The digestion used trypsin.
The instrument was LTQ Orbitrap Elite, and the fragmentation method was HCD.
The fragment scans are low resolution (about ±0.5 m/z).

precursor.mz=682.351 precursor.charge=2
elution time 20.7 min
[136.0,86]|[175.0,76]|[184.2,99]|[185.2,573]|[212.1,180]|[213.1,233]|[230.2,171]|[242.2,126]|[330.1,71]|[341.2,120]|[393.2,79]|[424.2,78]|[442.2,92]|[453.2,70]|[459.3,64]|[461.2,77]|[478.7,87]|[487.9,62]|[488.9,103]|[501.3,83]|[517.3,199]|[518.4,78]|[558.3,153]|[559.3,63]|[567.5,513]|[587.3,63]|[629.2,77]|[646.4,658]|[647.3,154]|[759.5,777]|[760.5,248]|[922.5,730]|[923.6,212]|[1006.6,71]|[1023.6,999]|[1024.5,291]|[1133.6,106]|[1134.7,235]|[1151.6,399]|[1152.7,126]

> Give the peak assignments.
175.0 is y1 +R; 517.3 is y4 +NNN; 646.4 is y5 +E; 759.5 is y6 +I; 922.5 is y7 +Y; 1023.6 is y8 +T; 1151.6 is y9 +Q; 213.1 is b2 +VL; 341.2 is b3 +Q; 442.2 is b4 +T; 629.2 is y5-NH3; 1006.6 is y8-NH3; 1133.6 is y9-H2O; 1134.7 is y9-NH3; 567.5 is y9-H2O(2+); 424.2 is b4-H2O; 587.3 is b5-H2O; 185.2 is a2; 136.0 is imm. Y; 518.4 is y4+i; 647.3 is y5+i; 760.5 is y6+i; 923.6 is y7+i; 1024.5 is y8+i; 1152.7 is y9+i

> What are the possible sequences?
VLQTYIENNNR
Posterior probability: 99%
Could also be: none in contention

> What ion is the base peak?
The peak at m/z 1023.6 is assigned to y8, which represents the last 8 residues (TYIENNNR), charge 1+.

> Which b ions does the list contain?
b2, b3 and b4.